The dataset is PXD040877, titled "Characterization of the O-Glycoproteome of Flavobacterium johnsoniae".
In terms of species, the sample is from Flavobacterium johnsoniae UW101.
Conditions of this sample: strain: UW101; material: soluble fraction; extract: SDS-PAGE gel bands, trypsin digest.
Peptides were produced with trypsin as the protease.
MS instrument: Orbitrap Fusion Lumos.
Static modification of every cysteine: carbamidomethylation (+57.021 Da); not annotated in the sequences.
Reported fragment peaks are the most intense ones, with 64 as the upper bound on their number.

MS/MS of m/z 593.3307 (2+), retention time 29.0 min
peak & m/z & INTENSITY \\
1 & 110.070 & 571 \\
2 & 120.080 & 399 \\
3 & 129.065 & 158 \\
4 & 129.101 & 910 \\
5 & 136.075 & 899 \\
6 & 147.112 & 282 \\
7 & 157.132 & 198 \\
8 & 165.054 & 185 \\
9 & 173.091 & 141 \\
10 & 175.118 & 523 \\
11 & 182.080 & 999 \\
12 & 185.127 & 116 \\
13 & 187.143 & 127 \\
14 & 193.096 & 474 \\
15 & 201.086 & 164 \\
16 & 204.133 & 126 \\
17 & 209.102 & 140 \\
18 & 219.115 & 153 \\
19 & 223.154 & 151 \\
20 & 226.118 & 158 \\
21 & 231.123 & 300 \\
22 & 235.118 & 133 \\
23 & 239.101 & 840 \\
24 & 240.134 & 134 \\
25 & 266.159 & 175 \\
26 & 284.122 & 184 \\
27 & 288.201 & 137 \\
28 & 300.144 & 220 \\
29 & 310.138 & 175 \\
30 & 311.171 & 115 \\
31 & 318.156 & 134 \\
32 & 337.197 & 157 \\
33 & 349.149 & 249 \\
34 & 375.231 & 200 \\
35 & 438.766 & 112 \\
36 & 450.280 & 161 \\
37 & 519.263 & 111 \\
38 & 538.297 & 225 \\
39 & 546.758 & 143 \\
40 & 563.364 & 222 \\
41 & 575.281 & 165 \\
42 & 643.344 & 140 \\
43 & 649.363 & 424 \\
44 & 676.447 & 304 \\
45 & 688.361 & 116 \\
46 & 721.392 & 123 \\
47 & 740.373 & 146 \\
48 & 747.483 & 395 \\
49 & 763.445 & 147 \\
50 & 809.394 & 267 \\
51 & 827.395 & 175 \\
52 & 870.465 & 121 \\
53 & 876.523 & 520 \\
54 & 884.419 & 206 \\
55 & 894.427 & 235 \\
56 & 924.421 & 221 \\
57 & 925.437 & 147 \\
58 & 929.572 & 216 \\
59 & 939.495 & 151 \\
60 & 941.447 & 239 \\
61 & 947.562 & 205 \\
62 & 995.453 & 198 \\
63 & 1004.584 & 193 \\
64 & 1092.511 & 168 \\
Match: KHALLLAEAGY
Certainty: 0.99
Alternative assignments: none in contention
Matched intensity: 37%; Backbone bonds with an ion: 9 of 10; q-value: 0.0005; Organism: Flavobacterium johnsoniae; Cleavage: one end was not made by the enzyme
Identified fragments:
110.070: Imm-H
136.075: Imm-Y
182.080: y1
239.101: y2
266.159: b2
310.138: y3
337.197: b3
438.766: b8^2
450.280: b4
563.364: b5
676.447: b6
747.483: b7
876.523: b8
947.562: b9
1004.584: b10